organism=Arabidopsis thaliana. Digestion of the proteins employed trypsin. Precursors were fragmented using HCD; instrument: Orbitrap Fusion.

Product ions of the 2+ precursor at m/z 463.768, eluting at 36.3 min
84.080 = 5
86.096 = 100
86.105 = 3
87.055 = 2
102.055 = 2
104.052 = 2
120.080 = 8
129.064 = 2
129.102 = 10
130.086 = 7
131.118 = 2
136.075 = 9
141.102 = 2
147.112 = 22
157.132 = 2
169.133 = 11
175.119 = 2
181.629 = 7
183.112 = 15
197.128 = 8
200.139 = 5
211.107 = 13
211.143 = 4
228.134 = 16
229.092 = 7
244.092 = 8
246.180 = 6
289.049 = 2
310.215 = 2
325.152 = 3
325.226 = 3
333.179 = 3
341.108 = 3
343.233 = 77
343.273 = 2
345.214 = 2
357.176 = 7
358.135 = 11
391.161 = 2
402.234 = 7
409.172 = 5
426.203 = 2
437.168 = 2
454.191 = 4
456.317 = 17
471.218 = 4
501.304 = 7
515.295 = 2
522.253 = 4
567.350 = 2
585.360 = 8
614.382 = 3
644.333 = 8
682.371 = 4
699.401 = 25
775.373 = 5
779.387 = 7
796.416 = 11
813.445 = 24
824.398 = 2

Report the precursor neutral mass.
925.521 Da; that is (m/z − 1.00728) times 2.

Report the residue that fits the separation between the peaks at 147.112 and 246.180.
The distance between the peaks is 99.068, which fits the residue mass of valine (V), 99.068.

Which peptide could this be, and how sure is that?
LNNELPVK
ID confidence: 0.99
Close rivals: none close

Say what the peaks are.
86.096,imm(L/I)
343.233,y3
699.401,y6
813.445,y7
147.112,y1
456.317,y4
228.134,b2
211.107,b2-NH3
358.135,int(NNE)
169.133,int(PV-CO)
796.416,y7-NH3
129.102,y1-H2O
197.128,int(PV)
585.360,y5
244.092,int(NE)
130.086,y1-NH3
357.176,int(NEL)
229.092,int(NN)
246.180,y2
84.080,imm(K-NH3)
200.139,a2
211.143,int(LP)
471.218,b4
454.191,b4-NH3
682.371,y6-NH3
325.152,b3-NH3
102.055,imm(E)
87.055,imm(N)
567.350,y5-H2O

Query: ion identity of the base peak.
The signal at m/z 86.096 is annotated imm(L/I): the immonium ion of leucine or isoleucine.